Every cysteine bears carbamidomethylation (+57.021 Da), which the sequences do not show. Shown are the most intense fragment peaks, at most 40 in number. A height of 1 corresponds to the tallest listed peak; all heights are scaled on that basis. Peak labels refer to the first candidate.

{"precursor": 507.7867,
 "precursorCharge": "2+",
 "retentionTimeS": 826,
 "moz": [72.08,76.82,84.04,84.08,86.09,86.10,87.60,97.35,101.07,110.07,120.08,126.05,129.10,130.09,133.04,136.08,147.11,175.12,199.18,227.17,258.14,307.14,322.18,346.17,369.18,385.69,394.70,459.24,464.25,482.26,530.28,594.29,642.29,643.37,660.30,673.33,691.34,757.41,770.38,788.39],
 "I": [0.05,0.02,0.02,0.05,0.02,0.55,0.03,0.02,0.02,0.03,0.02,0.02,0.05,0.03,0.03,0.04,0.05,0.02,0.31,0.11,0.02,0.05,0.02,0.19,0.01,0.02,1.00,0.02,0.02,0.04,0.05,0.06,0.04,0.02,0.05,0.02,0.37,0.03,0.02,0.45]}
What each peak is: 394.70 is y7²⁺, 86.10 is imm(L/I), 788.39 is y7, 691.34 is y6, 199.18 is a2, 346.17 is y6²⁺, 227.17 is b2, 594.29 is y5, 129.10 is y1-H2O, 307.14 is y2, 84.08 is imm(K-NH3), 147.11 is y1, 482.26 is internal-PPSSL, 642.29 is internal-PPSSLC, 130.09 is y1-NH3, 133.04 is imm(C(cam)), 770.38 is y7-H2O, 673.33 is y6-H2O, 385.69 is y7-H2O²⁺, 369.18 is internal-PPSS
Possible identities:
- ILPPSSLCK (confidence 99%)
Error: +0.9 ppm
Explained intensity: 87%
Cleavages seen: 5 of 8
Measured neutral mass: 1013.559 Da
Residues the ladder does not order: S5-L7

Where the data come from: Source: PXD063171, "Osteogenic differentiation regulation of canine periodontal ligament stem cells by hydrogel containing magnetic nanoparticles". The material is from Canis lupus lupus. Recorded for this sample: material: periodontal ligament stem cells. Cleavage enzyme: trypsin. The mass spectrometer used for acquisition was Q Exactive.